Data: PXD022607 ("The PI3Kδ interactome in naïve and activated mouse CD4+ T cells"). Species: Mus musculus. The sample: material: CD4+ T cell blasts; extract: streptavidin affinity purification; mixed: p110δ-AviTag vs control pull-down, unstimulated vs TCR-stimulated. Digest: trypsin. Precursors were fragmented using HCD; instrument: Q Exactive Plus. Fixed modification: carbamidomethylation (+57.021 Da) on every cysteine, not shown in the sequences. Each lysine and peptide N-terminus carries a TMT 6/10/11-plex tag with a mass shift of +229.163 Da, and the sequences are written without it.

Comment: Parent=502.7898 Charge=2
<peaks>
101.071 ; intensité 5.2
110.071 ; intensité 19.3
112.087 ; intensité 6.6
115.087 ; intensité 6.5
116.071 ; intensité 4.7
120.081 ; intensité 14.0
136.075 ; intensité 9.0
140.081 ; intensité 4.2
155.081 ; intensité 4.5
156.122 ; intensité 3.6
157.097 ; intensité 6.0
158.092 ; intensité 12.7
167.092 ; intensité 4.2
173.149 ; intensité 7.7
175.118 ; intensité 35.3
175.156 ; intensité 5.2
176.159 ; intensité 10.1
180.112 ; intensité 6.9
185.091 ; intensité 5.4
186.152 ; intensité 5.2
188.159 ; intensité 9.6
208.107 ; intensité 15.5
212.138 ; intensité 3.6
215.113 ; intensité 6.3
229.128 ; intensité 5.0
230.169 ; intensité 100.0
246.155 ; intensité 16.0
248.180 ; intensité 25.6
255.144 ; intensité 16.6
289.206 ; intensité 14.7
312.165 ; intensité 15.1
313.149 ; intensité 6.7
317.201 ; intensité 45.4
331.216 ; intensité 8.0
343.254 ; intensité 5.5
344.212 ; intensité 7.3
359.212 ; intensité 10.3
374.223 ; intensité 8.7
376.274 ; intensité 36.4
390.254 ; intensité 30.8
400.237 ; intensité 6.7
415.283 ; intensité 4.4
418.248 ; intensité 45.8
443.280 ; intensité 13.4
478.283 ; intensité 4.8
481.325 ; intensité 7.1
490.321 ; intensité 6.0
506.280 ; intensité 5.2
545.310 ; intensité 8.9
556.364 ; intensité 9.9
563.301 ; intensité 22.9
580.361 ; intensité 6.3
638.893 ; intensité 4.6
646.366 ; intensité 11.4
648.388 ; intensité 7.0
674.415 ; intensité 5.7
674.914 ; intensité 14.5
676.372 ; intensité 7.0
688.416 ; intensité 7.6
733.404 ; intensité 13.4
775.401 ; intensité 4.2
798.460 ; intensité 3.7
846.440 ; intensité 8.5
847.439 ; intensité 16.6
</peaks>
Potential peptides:
1. EFGLGPR - secure
Modified residues: only the fixed ones
Formula: C43[13C]4H74N11[15N]O12
Mass error: -0.3 ppm
Backbone bonds with an ion: 5 of 6
Protein match: GPALPP motifs-containing protein 1 (Gpalpp1, Q69ZC8)
Position in protein: 207-213
Protein's organism: Mus musculus
Neutral mass: 1003.565 Da
Peak assignments:
- 175.118: y1 +R
- 646.366: y6
- 359.212: b1 +E
- 506.280: b2 +F
- 563.301: b3 +G
- 733.404: b5 +LG
- 158.092: y1-NH3
- 255.144: y2-NH3
- 312.165: y3-NH3
- 331.216: a1
- 478.283: a2
- 112.087: imm. R-NH3
- 120.081: imm. F
- 230.169: whole tag